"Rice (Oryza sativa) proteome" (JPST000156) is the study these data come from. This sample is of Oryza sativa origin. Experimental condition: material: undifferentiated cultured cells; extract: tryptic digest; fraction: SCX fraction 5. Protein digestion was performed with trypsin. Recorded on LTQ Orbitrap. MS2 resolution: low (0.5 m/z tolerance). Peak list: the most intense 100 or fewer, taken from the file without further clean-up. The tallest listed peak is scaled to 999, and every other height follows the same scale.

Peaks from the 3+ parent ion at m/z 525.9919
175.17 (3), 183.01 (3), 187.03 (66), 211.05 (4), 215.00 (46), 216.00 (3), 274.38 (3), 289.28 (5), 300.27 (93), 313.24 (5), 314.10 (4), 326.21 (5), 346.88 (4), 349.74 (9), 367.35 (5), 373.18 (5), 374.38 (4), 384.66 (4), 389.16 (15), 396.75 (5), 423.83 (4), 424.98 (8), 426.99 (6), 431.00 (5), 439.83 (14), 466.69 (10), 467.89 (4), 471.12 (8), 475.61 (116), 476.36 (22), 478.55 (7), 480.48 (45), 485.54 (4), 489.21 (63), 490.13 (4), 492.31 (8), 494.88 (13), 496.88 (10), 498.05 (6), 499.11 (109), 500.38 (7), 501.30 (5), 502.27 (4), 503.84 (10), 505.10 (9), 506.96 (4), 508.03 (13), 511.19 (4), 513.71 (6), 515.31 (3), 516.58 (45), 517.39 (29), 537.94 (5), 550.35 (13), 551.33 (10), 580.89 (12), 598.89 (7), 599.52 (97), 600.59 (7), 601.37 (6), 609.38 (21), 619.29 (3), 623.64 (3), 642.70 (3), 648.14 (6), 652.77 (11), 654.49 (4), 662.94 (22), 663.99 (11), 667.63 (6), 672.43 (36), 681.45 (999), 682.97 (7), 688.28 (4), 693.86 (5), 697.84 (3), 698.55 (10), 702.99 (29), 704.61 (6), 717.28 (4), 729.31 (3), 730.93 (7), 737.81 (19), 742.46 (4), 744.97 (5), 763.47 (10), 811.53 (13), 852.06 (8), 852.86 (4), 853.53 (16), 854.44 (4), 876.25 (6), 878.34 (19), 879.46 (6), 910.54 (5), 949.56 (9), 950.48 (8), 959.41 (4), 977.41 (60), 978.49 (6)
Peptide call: TLGSGIHVLVPLVDR - very strong
PTMs: none | Chemical formula: C71H122N20O20 | Theoretical neutral mass: 1574.9144 Da | Precursor mass error: +25.0 ppm | Protein match: Band 7 protein (P0498E12.110, Q0J7W5) | Residues: 77-91 | Measured neutral mass: 1574.954 Da
What each peak is: 187.03 is a2, 215.00 is b2, 300.27 is y5(2+), 480.48 is b10-18(2+), 489.21 is b10(2+), 599.52 is y5, 600.59 is y5+i, 609.38 is y11(2+), 672.43 is y13-18(2+), 681.45 is y13(2+), 977.41 is b10, 978.49 is b10+i